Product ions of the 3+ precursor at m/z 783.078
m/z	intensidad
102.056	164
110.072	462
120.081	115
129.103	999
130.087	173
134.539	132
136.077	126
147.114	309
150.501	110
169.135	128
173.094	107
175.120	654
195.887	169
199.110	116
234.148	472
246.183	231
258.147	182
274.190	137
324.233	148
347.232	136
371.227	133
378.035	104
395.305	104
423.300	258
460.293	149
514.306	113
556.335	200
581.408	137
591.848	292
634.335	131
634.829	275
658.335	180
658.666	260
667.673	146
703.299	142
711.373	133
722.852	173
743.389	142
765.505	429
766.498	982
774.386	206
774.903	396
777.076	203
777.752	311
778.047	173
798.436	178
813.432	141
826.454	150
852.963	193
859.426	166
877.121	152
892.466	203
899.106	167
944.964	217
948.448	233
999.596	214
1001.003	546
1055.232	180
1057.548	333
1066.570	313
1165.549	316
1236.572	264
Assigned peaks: {"y(1) +K": 147.114, "y(2) +S": 234.148, "y(3) +I": 347.232, "y(10)++": 556.335, "y(11)++ +A": 591.848, "y(17)++": 892.466, "b(10)": 1165.549, "b(11) +A": 1236.572, "b(13)++ +HA": 722.852, "b(18)++": 1001.003, "b(19)++ +I": 1057.548, "y(1)-H2O": 129.103, "y(1)-NH3": 130.087, "prec-H2O+++": 777.076, "imm E": 102.056, "imm H": 110.072, "imm Y": 136.077}
Candidate sequences:
1) YLRMANEATDAHAKVSELISK	90%
Modifications: none; Molecular formula: C101H167N29O33S; Share of listed intensity explained: 36%; Cleavages seen: 7 of 20; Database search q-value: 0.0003; Protein match: Spore coat protein CotF-like (DEACI_2497, A0A8S0W3M0); Position in protein: 40-60; Measured neutral mass: 2346.212 Da; Residues the ladder does not order: Y1-M4, A5-D10, H12-A13, K14-L18

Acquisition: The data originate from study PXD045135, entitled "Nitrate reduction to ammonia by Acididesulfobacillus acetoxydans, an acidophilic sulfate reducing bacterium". Sample organism: Acididesulfobacillus acetoxydans. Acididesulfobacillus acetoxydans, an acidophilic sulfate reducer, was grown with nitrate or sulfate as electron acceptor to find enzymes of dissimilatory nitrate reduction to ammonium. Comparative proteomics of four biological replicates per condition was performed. The peptides result from digestion with trypsin. Tandem mass spectra were obtained on Orbitrap Exploris 480 by means of HCD fragmentation.